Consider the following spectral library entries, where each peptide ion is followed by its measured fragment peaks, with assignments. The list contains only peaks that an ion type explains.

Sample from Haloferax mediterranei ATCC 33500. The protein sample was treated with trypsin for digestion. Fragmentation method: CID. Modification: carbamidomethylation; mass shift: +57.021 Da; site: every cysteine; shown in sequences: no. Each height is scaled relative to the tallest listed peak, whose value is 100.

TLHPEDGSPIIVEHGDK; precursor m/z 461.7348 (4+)
1) 60.044  42 [imm(S)]
2) 70.065  100 [imm(P)]
3) 72.080  62 [imm(V)]
4) 74.060  26 [y1++]
5) 84.045  26 [imm(E-H2O)]
6) 86.096  66 [imm(L/I)]
7) 110.071  57 [imm(H)]
8) 183.148  29 [internal PI-CO]
9) 211.143  16 [internal PI]
10) 319.157  10 [y3+]
11) 324.227  8 [internal PII]
12) 336.520  65 [y9+++]
13) 352.195  23 [b3+]
14) 455.749  15 [y8++]
15) 456.219  15 [y4+]
16) 504.275  30 [y9++]
17) 504.780  30 [y9++ 13C]
18) 585.260  13 [y5+]
19) 684.326  27 [y6+]
20) 746.869  9 [y14++]
21) 750.345  13 [b7+]
22) 797.409  25 [y7+]
23) 819.369  9 [b8-H2O+]
24) 837.367  12 [b8+]
Probability correct: 99%